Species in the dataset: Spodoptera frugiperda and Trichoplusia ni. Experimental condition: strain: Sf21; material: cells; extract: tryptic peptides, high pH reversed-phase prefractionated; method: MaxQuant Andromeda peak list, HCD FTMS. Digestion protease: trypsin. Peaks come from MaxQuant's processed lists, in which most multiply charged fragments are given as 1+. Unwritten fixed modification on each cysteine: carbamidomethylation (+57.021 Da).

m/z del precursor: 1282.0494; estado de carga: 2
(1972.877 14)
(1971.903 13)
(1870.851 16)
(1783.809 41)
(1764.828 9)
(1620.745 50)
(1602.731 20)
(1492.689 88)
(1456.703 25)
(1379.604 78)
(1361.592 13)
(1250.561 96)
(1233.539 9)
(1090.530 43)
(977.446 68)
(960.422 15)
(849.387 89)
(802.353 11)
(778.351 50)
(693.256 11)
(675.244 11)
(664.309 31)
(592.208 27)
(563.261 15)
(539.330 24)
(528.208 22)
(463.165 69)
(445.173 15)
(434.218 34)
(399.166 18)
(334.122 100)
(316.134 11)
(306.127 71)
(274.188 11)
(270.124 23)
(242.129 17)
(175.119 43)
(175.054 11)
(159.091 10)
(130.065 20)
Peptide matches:
1. M[Oxidation]WEETSYQLECLQANTECVR (confidence 98%)
PTMs: oxidation on M1
Precursor error: +0.7 ppm
Explained intensity: 89%
Backbone bonds with an ion: 18 of 19
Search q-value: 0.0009
Precursor neutral mass: 2562.084 Da
Order not shown by the fragments: M1-W2
Ion assignments:
(1972.877 14) <?>
(1971.903 13) <y16>
(1870.851 16) <y15>
(1783.809 41) <y14>
(1764.828 9) <?>
(1620.745 50) <y13>
(1602.731 20) <y13-H2O>
(1492.689 88) <y12>
(1456.703 25) <?>
(1379.604 78) <y11>
(1361.592 13) <y11-H2O>
(1250.561 96) <y10>
(1233.539 9) <y10-NH3>
(1090.530 43) <y9>
(977.446 68) <y8>
(960.422 15) <y8-NH3>
(849.387 89) <y7>
(802.353 11) <?>
(778.351 50) <y6>
(693.256 11) <b5>
(675.244 11) <b5-H2O>
(664.309 31) <y5>
(592.208 27) <b4>
(563.261 15) <y4>
(539.330 24) <?>
(528.208 22) <b4-CH4SO>
(463.165 69) <b3>
(445.173 15) <WEE internal>
(434.218 34) <y3>
(399.166 18) <b3-CH4SO>
(334.122 100) <b2>
(316.134 11) <?>
(306.127 71) <a2>
(274.188 11) <y2>
(270.124 23) <b2-CH4SO>
(242.129 17) <?>
(175.119 43) <y1>
(175.054 11) <?>
(159.091 10) <W immonium>
(130.065 20) <?>